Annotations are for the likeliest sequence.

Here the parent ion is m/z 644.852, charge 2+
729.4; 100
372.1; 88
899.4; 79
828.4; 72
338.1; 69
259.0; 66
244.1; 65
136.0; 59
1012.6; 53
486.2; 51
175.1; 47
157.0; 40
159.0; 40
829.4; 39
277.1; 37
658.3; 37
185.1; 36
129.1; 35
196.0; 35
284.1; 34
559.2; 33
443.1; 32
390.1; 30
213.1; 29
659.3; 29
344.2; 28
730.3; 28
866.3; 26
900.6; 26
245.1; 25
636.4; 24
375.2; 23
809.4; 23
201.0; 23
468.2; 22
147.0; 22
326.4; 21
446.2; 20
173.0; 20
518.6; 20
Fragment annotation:
175.1: y1
375.2: y3
446.2: y4
559.2: y5
658.3: y6
729.4: y7
828.4: y8
899.4: y9
1012.6: y10
277.1: b2
390.1: b3
157.0: y1-H2O
259.0: b2-H2O
372.1: b3-H2O
443.1: b4-H2O
829.4: y8 iso1
900.6: y9 iso1
Top hit: EM[Oxidation]LAVAVLAAER (prob. 99%)
Mods: oxidation on M2
Molecular formula: C55H97N15O18S
Calculated mass: 1287.6857 Da
Intensity explained: 52%
Bond coverage: 9 of 11
Source protein: Golgi-resident adenosine 3',5'-bisphosphate 3'-phosphatase (Bpnt2, Q80V26)
Position in protein: 63-74
Organism: Mus musculus

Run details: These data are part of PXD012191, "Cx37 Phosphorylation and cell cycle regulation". The sample analysed here came from Mus musculus. Experimental condition: strain: iRin37-WT (rat insulinoma cell line); material: cells, immunoprecipitated Cx37 gel band; genotype: doxycycline-inducible wild type Cx37; time: 24 h doxycycline induction; extract: Cx37 immunoprecipitation, in-gel trypsin digest. Instrument for these spectra: Orbitrap Fusion Lumos. Low-resolution MS/MS; allow 0.5 m/z on fragment masses.